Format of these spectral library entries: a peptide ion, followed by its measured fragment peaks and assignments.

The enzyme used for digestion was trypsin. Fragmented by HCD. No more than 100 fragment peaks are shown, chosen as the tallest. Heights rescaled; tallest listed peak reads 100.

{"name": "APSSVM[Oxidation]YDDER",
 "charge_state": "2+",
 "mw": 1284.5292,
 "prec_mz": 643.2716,
 "mz_values": [141.102,147.112,157.097,167.082,169.097,175.119,185.092,187.071,206.065,220.107,238.117,244.165,254.113,256.129,272.124,286.142,288.139,288.202,304.161,307.141,325.151,343.160,343.235,353.185,371.191,396.223,414.234,419.188,419.578,424.716,528.376,530.328,534.215,544.878,575.755,590.246,607.752,635.265,674.163,697.277,729.504,780.316,844.319,879.376,880.396,943.382,966.414,1030.420,1035.469,1053.447,1055.470,1099.417,1111.799,1117.448],
 "intensity_values": [31,2,7,3,26,22,13,3,2,3,10,18,16,17,4,4,3,16,100,7,7,5,12,3,6,5,12,17,4,3,10,20,10,3,10,4,36,4,3,43,4,48,40,23,6,14,28,21,4,54,7,4,4,47],
 "annotation": ["a2+","","int(PS-CO)","int(PS-H2O)","b2+","y1+","int(PS)","","","","b3-H2O+","","int(PSS-H2O)","b3+","int(PSS)","","","","y2+","","b4-H2O+","b4+","","","int(PSSV)","","","y3+","","","","","y4+","","y10-CH4SO++","","y10++","","","y5+","","y6-CH4SO+","y6+","","","y7+","y8-CH4SO+","y8+","","y9-CH4SO+","","","","y9+"]}
ID confidence: 0.99